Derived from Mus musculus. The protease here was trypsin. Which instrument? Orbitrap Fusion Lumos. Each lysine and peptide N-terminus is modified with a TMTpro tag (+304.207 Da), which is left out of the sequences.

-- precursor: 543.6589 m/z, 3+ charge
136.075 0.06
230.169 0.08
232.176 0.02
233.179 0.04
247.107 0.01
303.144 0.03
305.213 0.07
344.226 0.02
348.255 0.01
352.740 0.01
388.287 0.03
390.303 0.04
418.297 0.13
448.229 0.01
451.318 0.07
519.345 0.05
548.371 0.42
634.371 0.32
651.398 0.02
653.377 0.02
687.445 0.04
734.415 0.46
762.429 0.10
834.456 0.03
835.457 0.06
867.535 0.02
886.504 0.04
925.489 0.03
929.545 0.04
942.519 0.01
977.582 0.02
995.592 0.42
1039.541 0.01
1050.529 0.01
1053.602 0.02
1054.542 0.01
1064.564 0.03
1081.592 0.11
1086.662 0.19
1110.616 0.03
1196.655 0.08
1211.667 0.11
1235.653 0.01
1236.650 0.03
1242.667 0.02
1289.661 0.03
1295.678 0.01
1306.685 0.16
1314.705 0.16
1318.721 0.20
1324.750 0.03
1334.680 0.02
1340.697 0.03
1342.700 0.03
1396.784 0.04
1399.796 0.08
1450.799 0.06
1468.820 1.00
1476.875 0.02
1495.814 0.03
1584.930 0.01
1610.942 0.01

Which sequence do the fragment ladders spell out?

In neutral form, the 3+ precursor at m/z 543.6589 has a mass of 1627.955 Da.

The y series is read from the C-terminus and starts from water plus a proton (19.018):
y1 451.318: +432.300 = K(+304.21)
y2 548.371: +97.053 = P
y4 867.535: +319.164 = a gap consistent with R + Y
y5 995.592: +128.057 = Q
y6 1110.616: +115.024 = D
y7 1211.667: +101.051 = T
Beyond the last y ion, up to the whole peptide (MH+): 417.30 = L/I with the terminal +304.21

The b-ion series, read from the N-terminus, with a start of 1.007 (one proton):
b1 418.297: +417.290 = L/I with the terminal +304.21
b2 519.345: +101.048 = T
b3 634.371: +115.026 = D
b4 762.429: +128.058 = Q
b5 925.489: +163.060 = Y
b6 1081.592: +156.103 = R
Step from the final b ion to the whole peptide (MH+ - H2O): 529.36 = a gap consistent with K(+304.21) + P

ITDQYRPK matches; calculated mass 1627.954 Da. These steps cannot tell L from I.

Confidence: high
Peak labels: y5 at 995.592 | y2 at 548.371 | b3 at 634.371 | b1 at 418.297 | y7 at 1211.667 | b6 at 1081.592 | b4 at 762.429 | cleaved tag at 305.213 | y1 at 451.318 | immonium Y at 136.075 | b2 at 519.345 | y3-NH3 at 687.445 | a1 at 390.303 | b5 at 925.489 | b6-NH3 at 1064.564 | y6 at 1110.616 | a6 at 1053.602 | y4 at 867.535 | y3-NH3++ at 344.226 | internal QYR at 448.229 | y3++ at 352.740